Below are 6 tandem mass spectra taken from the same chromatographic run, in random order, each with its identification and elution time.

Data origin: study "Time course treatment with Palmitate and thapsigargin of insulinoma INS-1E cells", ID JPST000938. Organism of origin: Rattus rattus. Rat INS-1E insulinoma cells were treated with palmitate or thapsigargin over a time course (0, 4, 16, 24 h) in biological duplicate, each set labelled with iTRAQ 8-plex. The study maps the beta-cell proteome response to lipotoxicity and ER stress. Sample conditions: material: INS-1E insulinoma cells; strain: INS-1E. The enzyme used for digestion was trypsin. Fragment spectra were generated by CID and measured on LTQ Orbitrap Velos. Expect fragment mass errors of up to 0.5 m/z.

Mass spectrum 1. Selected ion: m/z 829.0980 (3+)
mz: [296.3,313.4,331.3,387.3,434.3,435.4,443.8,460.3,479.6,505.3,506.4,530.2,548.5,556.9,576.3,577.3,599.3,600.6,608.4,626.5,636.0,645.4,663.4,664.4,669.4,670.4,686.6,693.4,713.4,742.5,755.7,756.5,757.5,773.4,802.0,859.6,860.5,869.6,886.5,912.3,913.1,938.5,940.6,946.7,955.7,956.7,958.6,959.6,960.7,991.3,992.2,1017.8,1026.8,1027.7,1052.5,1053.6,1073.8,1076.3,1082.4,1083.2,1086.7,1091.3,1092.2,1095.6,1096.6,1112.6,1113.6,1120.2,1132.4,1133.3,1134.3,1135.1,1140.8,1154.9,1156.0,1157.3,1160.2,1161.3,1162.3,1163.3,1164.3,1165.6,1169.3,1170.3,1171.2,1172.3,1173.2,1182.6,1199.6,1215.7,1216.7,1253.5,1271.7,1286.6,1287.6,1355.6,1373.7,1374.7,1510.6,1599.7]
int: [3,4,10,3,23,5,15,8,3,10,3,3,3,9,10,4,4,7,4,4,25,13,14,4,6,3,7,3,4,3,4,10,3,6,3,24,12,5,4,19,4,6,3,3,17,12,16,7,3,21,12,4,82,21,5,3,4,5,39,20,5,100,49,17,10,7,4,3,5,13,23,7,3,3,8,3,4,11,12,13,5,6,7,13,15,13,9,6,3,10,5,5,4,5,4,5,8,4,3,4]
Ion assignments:
- 331.3: y2 +RR
- 460.3: y3 +E
- 686.6: y5 +PE
- 773.4: y6 +S
- 886.5: y7 +L
- 443.8: y7++
- 1112.6: y9 +PE
- 556.9: y9++
- 1199.6: y10 +S
- 600.6: y10++
- 636.0: y11++ +A
- 912.3: y16++
- 955.7: y17++ +S
- 991.3: y18++ +A
- 1026.8: y19++ +A
- 434.3: b1 +(itraq8)-E
- 505.3: b2 +A
- 576.3: b3 +A
- 663.4: b4 +S
- 859.6: b6 +PV
- 958.6: b7 +V
- 1086.7: b8 +Q
- 1215.7: b9 +E
- 1286.6: b10 +A
- 1373.7: b11 +S
- 1156.0: b19++
- 669.4: y5-NH3
- 756.5: y6-NH3
- 1095.6: y9-NH3
- 645.4: b4-H2O
- 435.4: b1 13C
- 506.4: b2 13C
- 577.3: b3 13C
- 664.4: b4 13C
- 670.4: y5-NH3 13C
- 757.5: y6-NH3 13C
- 860.5: b6 13C
- 959.6: b7 13C
- 1096.6: y9-NH3 13C
- 1113.6: y9 13C
- 1216.7: b9 13C
- 1287.6: b10 13C
- 1374.7: b11 13C
Putative peptide: (itraq8)-EAASPVVQEASPELSPEERR
Conf.: almost certain
Retention time: 50.6 min

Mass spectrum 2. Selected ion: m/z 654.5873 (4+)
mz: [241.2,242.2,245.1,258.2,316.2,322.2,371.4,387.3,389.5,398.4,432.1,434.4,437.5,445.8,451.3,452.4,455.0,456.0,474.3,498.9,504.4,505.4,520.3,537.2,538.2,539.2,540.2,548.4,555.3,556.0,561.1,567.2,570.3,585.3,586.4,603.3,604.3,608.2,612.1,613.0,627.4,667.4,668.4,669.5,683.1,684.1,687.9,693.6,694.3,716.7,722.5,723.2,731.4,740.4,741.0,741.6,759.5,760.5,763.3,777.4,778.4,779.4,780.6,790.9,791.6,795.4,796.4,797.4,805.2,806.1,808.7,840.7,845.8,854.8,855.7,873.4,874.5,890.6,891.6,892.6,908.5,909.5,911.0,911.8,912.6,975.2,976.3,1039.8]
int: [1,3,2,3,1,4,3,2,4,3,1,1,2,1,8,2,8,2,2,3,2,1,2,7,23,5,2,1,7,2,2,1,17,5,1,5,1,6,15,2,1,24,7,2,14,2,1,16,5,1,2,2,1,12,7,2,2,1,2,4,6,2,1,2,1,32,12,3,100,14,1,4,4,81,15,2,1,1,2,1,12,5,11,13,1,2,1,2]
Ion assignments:
- 322.2: y2 +M(ox)R
- 451.3: y3 +E
- 538.2: y4 +S
- 667.4: y5 +E
- 795.4: y6 +Q
- 908.5: y7 +L
- 455.0: y7++
- 498.9: b6++
- 612.1: b8++ +IL
- 683.1: b10++ +AA
- 740.4: b11++ +D
- 805.2: b12++ +E
- 854.8: b13++ +V
- 911.0: b14++ +L
- 975.2: b15++ +Q
- 777.4: y6-H2O
- 778.4: y6-NH3
- 452.4: y3 13C
- 539.2: y4 13C
- 668.4: y5 13C
- 779.4: y6-NH3 13C
- 796.4: y6 13C
- 909.5: y7 13C
Putative peptide: (itraq8)-SLPHQEILAADEVLQESEM(ox)R
Conf.: almost certain
Retention time: 71.3 min

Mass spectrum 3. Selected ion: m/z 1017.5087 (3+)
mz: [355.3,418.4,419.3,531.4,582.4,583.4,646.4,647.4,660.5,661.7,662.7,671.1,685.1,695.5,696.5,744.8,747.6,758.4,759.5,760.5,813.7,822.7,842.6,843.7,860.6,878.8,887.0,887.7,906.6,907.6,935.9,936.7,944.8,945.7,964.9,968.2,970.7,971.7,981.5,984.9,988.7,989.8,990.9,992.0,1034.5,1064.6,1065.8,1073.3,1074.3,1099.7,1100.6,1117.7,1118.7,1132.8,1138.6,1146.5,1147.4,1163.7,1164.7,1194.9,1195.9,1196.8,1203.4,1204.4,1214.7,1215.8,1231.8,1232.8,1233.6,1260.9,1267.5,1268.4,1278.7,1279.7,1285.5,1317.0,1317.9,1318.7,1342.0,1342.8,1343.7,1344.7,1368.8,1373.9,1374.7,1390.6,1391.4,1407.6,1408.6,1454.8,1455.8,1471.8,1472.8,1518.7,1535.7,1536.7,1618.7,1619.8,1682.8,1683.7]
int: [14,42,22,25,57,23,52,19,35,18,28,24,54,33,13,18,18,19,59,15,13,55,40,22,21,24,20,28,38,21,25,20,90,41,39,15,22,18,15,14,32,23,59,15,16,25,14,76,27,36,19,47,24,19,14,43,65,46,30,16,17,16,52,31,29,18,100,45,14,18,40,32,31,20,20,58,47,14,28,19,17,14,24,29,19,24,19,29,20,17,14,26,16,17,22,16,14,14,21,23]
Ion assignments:
- 419.3: y3 +M(ox)PR
- 646.4: y6 +GAV
- 759.5: y7 +L
- 906.6: y8 +F
- 1034.5: y9 +Q
- 1163.7: y10 +E
- 582.4: y10++
- 1278.7: y11 +D
- 1407.6: y12 +E
- 1535.7: y13 +Q
- 1682.8: y14 +F
- 1260.9: y21++
- 418.4: b1 +(itraq8)-L
- 531.4: b2 +L
- 660.5: b3 +E
- 747.6: b4 +S
- 860.6: b5 +L
- 988.7: b6 +Q
- 1117.7: b7 +E
- 1368.8: b9 +NH
- 685.1: b9++
- 758.4: b10++ +F
- 822.7: b11++ +Q
- 887.0: b12++ +E
- 944.8: b13++ +D
- 1073.3: b15++ +EQ
- 1146.5: b16++ +F
- 1203.4: b17++ +L
- 1267.5: b19++ +GA
- 1518.7: y13-NH3
- 970.7: b6-H2O
- 1099.7: b7-H2O
- 813.7: b11-H2O++
- 1231.8: b8 or b18++
- 1317.0: b20++ or y22++
- 647.4: y6 13C
- 661.7: b3 13C
- 760.5: y7 13C
- 907.6: y8 13C
- 989.8: b6 13C
- 1118.7: b7 13C
- 1164.7: y10 13C
- 1279.7: y11 13C
- 1408.6: y12 13C
- 1536.7: y13 13C
- 1683.7: y14 13C
Putative peptide: (itraq8)-LLESLQENHFQEDEQFLGAVM(ox)PR
Conf.: almost certain
Retention time: 80.3 min

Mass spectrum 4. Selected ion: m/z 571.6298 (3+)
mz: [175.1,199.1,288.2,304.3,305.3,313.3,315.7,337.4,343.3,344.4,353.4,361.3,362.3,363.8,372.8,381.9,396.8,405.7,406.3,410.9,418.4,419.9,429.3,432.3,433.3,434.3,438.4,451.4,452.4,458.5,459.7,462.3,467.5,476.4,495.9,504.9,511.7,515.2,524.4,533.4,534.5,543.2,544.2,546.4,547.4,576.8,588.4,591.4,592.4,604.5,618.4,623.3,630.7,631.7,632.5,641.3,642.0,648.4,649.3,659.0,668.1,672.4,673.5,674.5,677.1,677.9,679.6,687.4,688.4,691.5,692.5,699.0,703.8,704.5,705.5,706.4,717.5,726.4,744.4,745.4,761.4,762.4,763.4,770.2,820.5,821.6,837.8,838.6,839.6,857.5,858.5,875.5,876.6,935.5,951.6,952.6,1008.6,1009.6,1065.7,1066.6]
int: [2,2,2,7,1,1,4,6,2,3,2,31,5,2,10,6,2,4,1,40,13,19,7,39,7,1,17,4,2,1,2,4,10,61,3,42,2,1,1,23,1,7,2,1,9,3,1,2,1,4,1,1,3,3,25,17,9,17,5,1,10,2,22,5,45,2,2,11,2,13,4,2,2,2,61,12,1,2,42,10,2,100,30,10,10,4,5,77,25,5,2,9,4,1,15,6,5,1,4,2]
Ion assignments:
- 175.1: y1 +R
- 304.3: y2 +E
- 361.3: y3 +G
- 432.3: y4 +A
- 648.4: y6 +SE
- 762.4: y8 +GG
- 381.9: y8++
- 875.5: y9 +L
- 438.4: y9++
- 511.7: y10++ +F
- 418.4: b1 +(itraq8)-L
- 547.4: b2 +E
- 604.5: b3 +G
- 691.5: b4 +S
- 838.6: b5 +F
- 419.9: b5++
- 951.6: b6 +L
- 476.4: b6++
- 1008.6: b7 +G
- 504.9: b7++
- 1065.7: b8 +G
- 533.4: b8++
- 576.8: b9++ +S
- 641.3: b10++ +E
- 677.1: b11++ +A
- 770.2: b13++ +GE
- 687.4: y7-H2O
- 372.8: y8-H2O++
- 857.5: y9-H2O
- 673.5: b4-H2O
- 820.5: b5-H2O
- 495.9: b7-H2O++
- 632.5: b10-H2O++
- 668.1: b11-H2O++
- 705.5: b12++ or y7
- 362.3: y3 13C
- 433.3: y4 13C
- 649.3: y6 13C
- 674.5: b4-H2O 13C
- 688.4: y7-H2O 13C
- 692.5: b4 13C
- 763.4: y8 13C
- 821.6: b5-H2O 13C
- 839.6: b5 13C
- 858.5: y9-H2O 13C
- 876.6: y9 13C
- 952.6: b6 13C
- 1009.6: b7 13C
- 1066.6: b8 13C
Putative peptide: (itraq8)-LEGSFLGGSEAGER
Conf.: almost certain
Retention time: 62.0 min

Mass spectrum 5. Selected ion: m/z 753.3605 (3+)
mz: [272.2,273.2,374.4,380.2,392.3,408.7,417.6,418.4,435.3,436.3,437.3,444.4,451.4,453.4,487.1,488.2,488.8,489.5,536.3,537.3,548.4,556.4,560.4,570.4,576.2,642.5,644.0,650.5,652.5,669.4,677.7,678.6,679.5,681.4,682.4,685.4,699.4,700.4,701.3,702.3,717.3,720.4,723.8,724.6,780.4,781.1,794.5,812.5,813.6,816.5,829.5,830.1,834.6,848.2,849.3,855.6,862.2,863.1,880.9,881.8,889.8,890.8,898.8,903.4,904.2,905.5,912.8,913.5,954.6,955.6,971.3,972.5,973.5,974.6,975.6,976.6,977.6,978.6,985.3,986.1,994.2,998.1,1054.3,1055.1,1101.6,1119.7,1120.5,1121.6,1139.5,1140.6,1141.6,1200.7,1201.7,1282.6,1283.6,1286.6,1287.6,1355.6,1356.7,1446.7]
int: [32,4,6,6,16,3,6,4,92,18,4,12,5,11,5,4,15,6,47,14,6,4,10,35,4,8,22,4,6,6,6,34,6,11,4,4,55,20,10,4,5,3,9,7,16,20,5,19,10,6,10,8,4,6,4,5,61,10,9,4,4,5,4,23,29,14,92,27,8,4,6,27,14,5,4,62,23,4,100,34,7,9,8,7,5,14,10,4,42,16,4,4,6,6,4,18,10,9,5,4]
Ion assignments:
- 272.2: y2 +PR
- 435.3: y3 +Y
- 536.3: y4 +T
- 699.4: y5 +Y
- 812.5: y6 +I
- 972.5: y7 +C(cam)
- 1119.7: y8 +F
- 560.4: y8++
- 1282.6: y9 +Y
- 392.3: b1 +(itraq8)-S
- 834.6: b5
- 905.5: b6 +A
- 453.4: b6++
- 976.6: b7 +A
- 488.8: b7++
- 1139.5: b8 +Y
- 570.4: b8++
- 1286.6: b9 +F
- 644.0: b9++
- 1446.7: b10 +C(cam)
- 723.8: b10++
- 780.4: b11++ +I
- 862.2: b12++ +Y
- 912.8: b13++ +T
- 681.4: y5-H2O
- 794.5: y6-H2O
- 954.6: y7-H2O
- 1101.6: y8-H2O
- 816.5: b5-H2O
- 903.4: b13-H2O++
- 985.3: b14-H2O++
- 436.3: y3 13C
- 537.3: y4 13C
- 700.4: y5 13C
- 813.6: y6 13C
- 955.6: y7-H2O 13C
- 973.5: y7 13C
- 977.6: b7 13C
- 1120.5: y8 13C
- 1140.6: b8 13C
- 1283.6: y9 13C
- 1287.6: b9 13C
Putative peptide: (itraq8)-SPEDTAAYFC(cam)IYTYPR
Conf.: almost certain
Retention time: 72.8 min

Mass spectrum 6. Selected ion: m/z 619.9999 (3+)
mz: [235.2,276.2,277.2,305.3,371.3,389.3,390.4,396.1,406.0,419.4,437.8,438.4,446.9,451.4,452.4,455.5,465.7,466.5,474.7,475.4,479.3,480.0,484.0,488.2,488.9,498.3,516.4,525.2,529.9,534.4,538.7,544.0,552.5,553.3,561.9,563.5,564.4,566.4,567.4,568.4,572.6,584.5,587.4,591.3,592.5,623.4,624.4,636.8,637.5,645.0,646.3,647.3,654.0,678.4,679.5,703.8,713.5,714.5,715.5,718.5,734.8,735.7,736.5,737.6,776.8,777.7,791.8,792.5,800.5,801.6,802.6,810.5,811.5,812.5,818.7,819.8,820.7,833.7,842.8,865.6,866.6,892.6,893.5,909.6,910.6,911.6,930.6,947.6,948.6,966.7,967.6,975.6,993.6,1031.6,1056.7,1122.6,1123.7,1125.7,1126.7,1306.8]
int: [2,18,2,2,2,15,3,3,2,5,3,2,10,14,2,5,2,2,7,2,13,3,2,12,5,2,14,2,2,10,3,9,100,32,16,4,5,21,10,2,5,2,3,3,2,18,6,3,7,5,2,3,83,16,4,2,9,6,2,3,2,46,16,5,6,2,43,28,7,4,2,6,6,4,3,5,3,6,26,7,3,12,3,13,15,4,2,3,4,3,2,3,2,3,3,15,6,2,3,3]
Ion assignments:
- 276.2: y2 +TR
- 389.3: y3 +L
- 552.5: y4 +Y
- 623.4: y5 +A
- 736.5: y6 +L
- 865.6: y7 +E
- 966.7: y8 +T
- 484.0: y8++
- 419.4: b1 +(itraq8)-N
- 563.5: b3 +SG
- 678.4: b4 +D
- 892.6: b6 +IT
- 446.9: b6++
- 993.6: b7 +T
- 1122.6: b8 +E
- 561.9: b8++
- 1306.8: b10 +LA
- 654.0: b10++
- 735.7: b11++ +Y
- 791.8: b12++ +L
- 842.8: b13++ +T
- 371.3: y3-H2O
- 975.6: b7-H2O
- 534.4: y9++ or y4-H2O
- 390.4: y3 13C
- 553.3: y4 13C
- 624.4: y5 13C
- 679.5: b4 13C
- 737.6: y6 13C
- 866.6: y7 13C
- 893.5: b6 13C
- 1123.7: b8 13C
Putative peptide: (itraq8)-NSGDITTELAYLTR
Conf.: almost certain
Retention time: 74.0 min